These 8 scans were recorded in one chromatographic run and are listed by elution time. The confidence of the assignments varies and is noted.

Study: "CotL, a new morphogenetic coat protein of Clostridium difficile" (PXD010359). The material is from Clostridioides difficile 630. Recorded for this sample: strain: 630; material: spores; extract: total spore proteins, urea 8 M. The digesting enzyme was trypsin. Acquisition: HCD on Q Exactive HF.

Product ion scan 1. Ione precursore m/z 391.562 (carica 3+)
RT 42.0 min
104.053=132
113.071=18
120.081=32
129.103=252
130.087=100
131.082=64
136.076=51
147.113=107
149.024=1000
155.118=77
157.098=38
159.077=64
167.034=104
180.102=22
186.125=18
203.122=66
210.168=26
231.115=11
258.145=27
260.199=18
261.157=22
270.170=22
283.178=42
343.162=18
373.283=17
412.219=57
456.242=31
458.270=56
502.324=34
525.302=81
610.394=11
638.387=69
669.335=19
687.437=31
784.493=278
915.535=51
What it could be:
  TGVMPK(+57.02)ELIK - 75%
Annotated peaks: 104.053 immonium M | 129.103 y1-H2O | 130.087 y1-NH3 | 131.082 a2 | 147.113 y1 | 159.077 b2 | 258.145 b3 | 260.199 y2 | 373.283 y3 | 412.219 int(PK(+57.02)E) | 458.270 y7^2+ | 502.324 y4 | 525.302 int(PK(+57.02)EL) | 638.387 int(PK(+57.02)ELI) | 687.437 y5 | 784.493 y6 | 915.535 y7

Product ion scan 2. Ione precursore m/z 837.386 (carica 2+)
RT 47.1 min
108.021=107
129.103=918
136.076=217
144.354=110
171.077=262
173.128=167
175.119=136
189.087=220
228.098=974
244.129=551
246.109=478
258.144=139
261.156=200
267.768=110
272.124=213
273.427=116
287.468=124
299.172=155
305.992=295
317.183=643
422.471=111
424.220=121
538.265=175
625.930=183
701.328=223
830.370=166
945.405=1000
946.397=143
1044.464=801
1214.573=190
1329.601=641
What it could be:
  STGVN(+0.98)GIVDEYNYNK - 90%
Formula: C72H108N18O28
Order taken from the database: S1-T2, G6-I7, N14-K15
Annotated peaks: 129.103 y1-H2O | 136.076 immonium Y | 171.077 b2-H2O | 189.087 b2 | 228.098 b3-H2O | 244.129 y2-NH3 | 246.109 b3 | 258.144 int(TGV) | 261.156 y2 | 272.124 int(GVN(+0.98)) | 424.220 y3 | 538.265 y4 | 701.328 y5 | 830.370 y6 | 945.405 y7 | 1044.464 y8 | 1214.573 y10 | 1329.601 y11

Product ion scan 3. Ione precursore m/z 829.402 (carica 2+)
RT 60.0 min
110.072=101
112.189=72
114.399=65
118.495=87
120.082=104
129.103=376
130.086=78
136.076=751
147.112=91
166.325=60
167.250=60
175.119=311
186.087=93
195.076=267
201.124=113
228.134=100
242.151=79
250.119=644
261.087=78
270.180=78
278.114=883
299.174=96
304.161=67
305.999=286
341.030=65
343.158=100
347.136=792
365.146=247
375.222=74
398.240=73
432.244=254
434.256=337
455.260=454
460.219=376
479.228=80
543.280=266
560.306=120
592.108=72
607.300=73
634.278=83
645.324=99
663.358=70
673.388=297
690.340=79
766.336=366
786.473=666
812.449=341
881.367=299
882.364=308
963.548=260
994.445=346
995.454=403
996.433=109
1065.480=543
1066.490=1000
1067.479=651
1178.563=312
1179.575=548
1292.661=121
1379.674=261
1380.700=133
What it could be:
  NYSLIALDC(+57.02)GDKMR as its M+2 isotope - 65%
  NYSIIALDC(+57.02)GDKMR as its M+2 isotope - 35%
I/L variants: identical fragment masses.
Annotated peaks for the leading candidate: 136.076 immonium Y | 175.119 y1 | 201.124 int(SL) | 250.119 a2 | 261.087 b2-NH3 | 278.114 b2 | 347.136 b3-H2O | 365.146 b3 | 434.256 y3 | 460.219 b4-H2O | 645.324 b6-NH3 | 766.336 y6 | 881.367 y7 | 882.364 y7 M+1 | 994.445 y8 | 995.454 y8 M+1 | 1065.480 y9 | 1066.490 y9 M+1 | 1178.563 y10 | 1179.575 y10 M+1

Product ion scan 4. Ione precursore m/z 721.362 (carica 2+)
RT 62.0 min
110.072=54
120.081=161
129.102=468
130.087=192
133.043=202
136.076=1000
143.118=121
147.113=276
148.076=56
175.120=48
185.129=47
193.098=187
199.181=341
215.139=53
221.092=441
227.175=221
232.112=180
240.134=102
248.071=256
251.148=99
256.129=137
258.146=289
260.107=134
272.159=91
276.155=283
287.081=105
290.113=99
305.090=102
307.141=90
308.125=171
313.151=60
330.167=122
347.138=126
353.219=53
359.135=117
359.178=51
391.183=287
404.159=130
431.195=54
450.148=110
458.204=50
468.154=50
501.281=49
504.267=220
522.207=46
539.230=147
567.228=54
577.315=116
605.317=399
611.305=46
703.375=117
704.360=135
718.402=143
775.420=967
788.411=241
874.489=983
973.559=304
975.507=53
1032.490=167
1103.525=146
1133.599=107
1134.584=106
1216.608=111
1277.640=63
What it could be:
  YGSC(+57.02)VVGLTLDEK as its M+1 isotope - 90%
Formula: C62H101N15O22S
Source protein: Methionine synthase (CD630_35960, Q181J6)
Order taken from the database: none
Annotated peaks: 129.102 y1-H2O | 130.087 y1-NH3 | 133.043 immonium C(cam) | 136.076 immonium Y | 147.113 y1 | 193.098 a2 | 215.139 int(LT) | 221.092 b2 | 232.112 int(C(+57.02)V-CO) | 248.071 int(SC(+57.02)) | 258.146 y2-H2O | 260.107 int(C(+57.02)V) | 272.159 int(GLT) | 276.155 y2 | 287.081 int(GSC(+57.02)-H2O) | 290.113 b3-H2O | 305.090 int(GSC(+57.02)) | 308.125 b3 | 330.167 int(TLD) | 347.138 int(SC(+57.02)V) | 359.178 int(C(+57.02)VV) | 391.183 y3 | 404.159 int(GSC(+57.02)V) | 450.148 b4-H2O | 468.154 b4 | 504.267 y4 | 539.230 a5 | 567.228 b5 | 605.317 y5 | 718.402 y6 | 775.420 y7 | 874.489 y8 | 973.559 y9 | 1133.599 y10 | 1277.640 y12

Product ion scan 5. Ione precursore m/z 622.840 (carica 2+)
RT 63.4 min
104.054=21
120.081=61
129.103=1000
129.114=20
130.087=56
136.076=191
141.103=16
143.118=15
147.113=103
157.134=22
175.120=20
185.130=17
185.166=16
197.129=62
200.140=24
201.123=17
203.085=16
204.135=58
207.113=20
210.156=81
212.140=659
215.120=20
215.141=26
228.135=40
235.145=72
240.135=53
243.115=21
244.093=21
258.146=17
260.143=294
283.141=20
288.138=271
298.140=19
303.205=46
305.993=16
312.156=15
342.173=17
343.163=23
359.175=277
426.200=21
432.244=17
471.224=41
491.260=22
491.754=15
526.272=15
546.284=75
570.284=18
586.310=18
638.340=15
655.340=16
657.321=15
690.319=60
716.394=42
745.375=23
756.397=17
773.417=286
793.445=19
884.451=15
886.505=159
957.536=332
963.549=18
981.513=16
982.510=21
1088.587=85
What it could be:
  (+57.02)-VMALGGLNEVGK - 90%
Formula: C53H93N15O17S
Source protein: Ribonuclease J (rnj, Q18BF6)
Order taken from the database: G6-L7
Annotated peaks: 104.054 immonium M | 129.103 a1 | 130.087 y1-NH3 | 147.113 y1 | 157.134 int(AL-CO) | 185.130 int(AL) | 200.140 int(LN-CO) | 203.085 int(MA) | 204.135 y2 | 228.135 int(LN) | 244.093 int(NE) | 260.143 a2 | 288.138 b2 | 303.205 y3 | 343.163 int(NEV) | 359.175 b3 | 432.244 y4 | 546.284 y5 | 716.394 y7 | 756.397 y8-NH3 | 773.417 y8 | 886.505 y9 | 957.536 y10 | 1088.587 y11

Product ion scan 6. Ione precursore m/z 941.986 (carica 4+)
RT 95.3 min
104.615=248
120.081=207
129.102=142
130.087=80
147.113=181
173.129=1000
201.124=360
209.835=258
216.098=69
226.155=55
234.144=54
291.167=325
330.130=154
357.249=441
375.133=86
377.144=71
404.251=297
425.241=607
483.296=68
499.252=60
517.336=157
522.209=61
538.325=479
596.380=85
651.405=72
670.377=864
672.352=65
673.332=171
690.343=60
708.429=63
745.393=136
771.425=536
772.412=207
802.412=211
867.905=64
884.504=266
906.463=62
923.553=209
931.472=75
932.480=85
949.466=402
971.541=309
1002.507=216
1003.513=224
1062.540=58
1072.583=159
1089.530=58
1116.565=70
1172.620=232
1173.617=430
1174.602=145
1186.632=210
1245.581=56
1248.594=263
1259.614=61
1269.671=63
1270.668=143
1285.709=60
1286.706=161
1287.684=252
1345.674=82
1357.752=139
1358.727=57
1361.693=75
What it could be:
  TVFDNLVSEQPKNGFTVGIVDDVTNTSLTPSEPIK as its M+3 isotope - 80%
  TVFDNLVSEQPKN(+0.98)GFTVGIVDDVTNTSLTPSEPIK as its M+2 isotope - 10%
A deamidated peptide is hard to tell from a heavier isotope of the unmodified one.
Source protein: Pyruvate:ferredoxin oxidoreductase (pfo, Q183B6)
Annotated peaks for the leading candidate: 120.081 immonium F | 129.102 y1-H2O | 130.087 y1-NH3 | 147.113 y1 | 173.129 a2 | 201.124 b2 | 216.098 int(TN) | 226.155 int(PK) | 330.130 int(VDD) | 357.249 y3 | 377.144 int(FDN) | 670.377 y6 | 690.343 b6 | 771.425 y7 | 884.504 y8 | 906.463 y17-NH3^2+ | 971.541 y9 | 1072.583 y10 | 1186.632 y11 | 1269.671 y12-H2O | 1270.668 y12-H2O M+1 | 1287.684 y12 | 1345.674 b25^2+

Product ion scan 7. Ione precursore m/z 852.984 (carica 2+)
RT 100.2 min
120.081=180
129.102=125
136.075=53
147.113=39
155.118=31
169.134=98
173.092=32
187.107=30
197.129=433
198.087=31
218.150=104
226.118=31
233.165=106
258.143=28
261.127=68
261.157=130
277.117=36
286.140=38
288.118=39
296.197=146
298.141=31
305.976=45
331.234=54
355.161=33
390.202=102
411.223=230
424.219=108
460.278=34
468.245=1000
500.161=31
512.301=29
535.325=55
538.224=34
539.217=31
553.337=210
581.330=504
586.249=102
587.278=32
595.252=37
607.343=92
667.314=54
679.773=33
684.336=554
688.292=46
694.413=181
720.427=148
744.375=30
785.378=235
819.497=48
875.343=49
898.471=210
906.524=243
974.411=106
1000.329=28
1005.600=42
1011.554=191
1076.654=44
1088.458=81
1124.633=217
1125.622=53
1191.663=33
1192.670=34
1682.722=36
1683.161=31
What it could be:
  (+26.02)-LGVDGLLIITPYYNK - 90%
Source protein: 4-hydroxy-tetrahydrodipicolinate synthase (dapA2, Q17ZW8)
Order taken from the database: L1-G2
Annotated peaks: 129.102 y1-H2O | 136.075 immonium Y | 147.113 y1 | 169.134 a2 | 197.129 b2 | 261.157 y2 | 286.140 int(DGL) | 296.197 b3 | 411.223 b4 | 424.219 y3 | 468.245 b5 | 553.337 a6 | 581.330 b6 | 587.278 y4 | 667.314 y5-NH3 | 684.336 y5 | 694.413 b7 | 785.378 y6 | 898.471 y7 | 1011.554 y8 | 1124.633 y9

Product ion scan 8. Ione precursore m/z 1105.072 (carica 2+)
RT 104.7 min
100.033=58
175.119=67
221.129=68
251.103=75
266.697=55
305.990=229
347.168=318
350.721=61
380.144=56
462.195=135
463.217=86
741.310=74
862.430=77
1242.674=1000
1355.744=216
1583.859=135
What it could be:
  YDTFVDILPVAITSIVN(+0.98)GDR - 90%
Formula: C100H157N23O33
Source protein: Staygreen protein domain-containing protein (CD630_36130, Q181L4)
Order taken from the database: Y1-T3, F4-V5, P9-I12, T13-V16, G18-D19
Annotated peaks: 175.119 y1 | 251.103 a2 | 347.168 y3 | 380.144 b3 | 462.195 y4 | 463.217 int(DTFV) | 741.310 b6 | 862.430 y8 | 1242.674 y12 | 1355.744 y13 | 1583.859 y15